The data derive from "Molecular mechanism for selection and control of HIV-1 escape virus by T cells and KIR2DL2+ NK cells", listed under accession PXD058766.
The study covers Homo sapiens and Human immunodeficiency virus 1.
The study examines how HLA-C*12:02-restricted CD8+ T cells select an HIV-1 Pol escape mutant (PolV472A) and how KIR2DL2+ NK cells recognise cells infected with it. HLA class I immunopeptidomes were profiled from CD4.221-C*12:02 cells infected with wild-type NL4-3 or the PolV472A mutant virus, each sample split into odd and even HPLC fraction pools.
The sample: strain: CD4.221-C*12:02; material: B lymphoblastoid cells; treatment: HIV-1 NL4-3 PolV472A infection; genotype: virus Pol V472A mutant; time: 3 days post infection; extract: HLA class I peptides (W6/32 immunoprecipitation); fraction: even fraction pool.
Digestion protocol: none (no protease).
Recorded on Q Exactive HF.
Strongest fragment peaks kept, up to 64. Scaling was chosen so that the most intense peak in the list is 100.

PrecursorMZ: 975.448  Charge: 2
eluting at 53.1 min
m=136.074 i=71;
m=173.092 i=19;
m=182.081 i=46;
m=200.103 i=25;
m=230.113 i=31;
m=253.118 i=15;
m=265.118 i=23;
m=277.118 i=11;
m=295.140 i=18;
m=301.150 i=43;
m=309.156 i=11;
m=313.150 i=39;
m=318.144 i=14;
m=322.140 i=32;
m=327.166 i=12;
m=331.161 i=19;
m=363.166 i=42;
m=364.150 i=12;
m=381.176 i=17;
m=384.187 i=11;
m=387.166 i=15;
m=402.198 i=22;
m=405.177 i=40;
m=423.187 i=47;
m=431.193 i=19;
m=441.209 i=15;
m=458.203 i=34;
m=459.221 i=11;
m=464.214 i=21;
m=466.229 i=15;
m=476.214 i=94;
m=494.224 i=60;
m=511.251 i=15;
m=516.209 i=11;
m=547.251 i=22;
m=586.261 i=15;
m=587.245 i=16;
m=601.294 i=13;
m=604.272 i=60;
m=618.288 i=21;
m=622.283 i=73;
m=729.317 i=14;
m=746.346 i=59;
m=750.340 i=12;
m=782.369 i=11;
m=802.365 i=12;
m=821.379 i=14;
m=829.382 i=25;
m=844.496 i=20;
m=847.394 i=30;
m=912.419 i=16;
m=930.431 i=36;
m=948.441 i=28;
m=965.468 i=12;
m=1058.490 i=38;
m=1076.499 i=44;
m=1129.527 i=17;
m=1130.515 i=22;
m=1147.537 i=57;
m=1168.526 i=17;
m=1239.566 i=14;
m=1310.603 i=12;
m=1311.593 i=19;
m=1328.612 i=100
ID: SAYTAQPTQGYAQTTQAY
How sure: 99%
Other possibilities: none close
Modifications: none; Monoisotopic mass: 1948.8803 Da; Share of listed intensity explained: 69%; Backbone bonds with an ion: 11 of 17; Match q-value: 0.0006; Protein's organism: Homo sapiens; Measured neutral mass: 1948.881 Da; Stretches of unproven order: S1-Y3, P7-T8, G10-Y11, Q13-T15
Labelled peaks:
m=136.074 i=71 immonium Y;
m=173.092 i=19 int. TA;
m=182.081 i=46 y1;
m=200.103 i=25 int. AQ;
m=230.113 i=31 int. TQ;
m=253.118 i=15 y2;
m=265.118 i=23 int. YT;
m=277.118 i=11 unassigned;
m=295.140 i=18 unassigned;
m=301.150 i=43 int. TAQ;
m=309.156 i=11 int. QPT-H2O;
m=313.150 i=39 int. QTT-H2O;
m=318.144 i=14 unassigned;
m=322.140 i=32 b3;
m=327.166 i=12 int. QPT;
m=331.161 i=19 int. QTT;
m=363.166 i=42 y3-H2O;
m=364.150 i=12 y3-NH3;
m=381.176 i=17 y3;
m=384.187 i=11 int. PTQG;
m=387.166 i=15 unassigned;
m=402.198 i=22 int. AQTT;
m=405.177 i=40 b4-H2O;
m=423.187 i=47 b4;
m=431.193 i=19 unassigned;
m=441.209 i=15 unassigned;
m=458.203 i=34 unassigned;
m=459.221 i=11 int. QTTQ;
m=464.214 i=21 y4-H2O;
m=466.229 i=15 a5;
m=476.214 i=94 b5-H2O;
m=494.224 i=60 b5;
m=511.251 i=15 unassigned;
m=516.209 i=11 unassigned;
m=547.251 i=22 int. PTQGY;
m=586.261 i=15 unassigned;
m=587.245 i=16 unassigned;
m=601.294 i=13 unassigned;
m=604.272 i=60 b6-H2O;
m=618.288 i=21 int. PTQGYA;
m=622.283 i=73 b6;
m=729.317 i=14 unassigned;
m=746.346 i=59 unassigned;
m=750.340 i=12 unassigned;
m=782.369 i=11 y7;
m=802.365 i=12 b8-H2O;
m=821.379 i=14 unassigned;
m=829.382 i=25 unassigned;
m=844.496 i=20 unassigned;
m=847.394 i=30 unassigned;
m=912.419 i=16 unassigned;
m=930.431 i=36 b9-H2O;
m=948.441 i=28 b9;
m=965.468 i=12 unassigned;
m=1058.490 i=38 unassigned;
m=1076.499 i=44 unassigned;
m=1129.527 i=17 unassigned;
m=1130.515 i=22 y10;
m=1147.537 i=57 unassigned;
m=1168.526 i=17 b11;
m=1239.566 i=14 b12;
m=1310.603 i=12 y12-H2O;
m=1311.593 i=19 y12-NH3;
m=1328.612 i=100 y12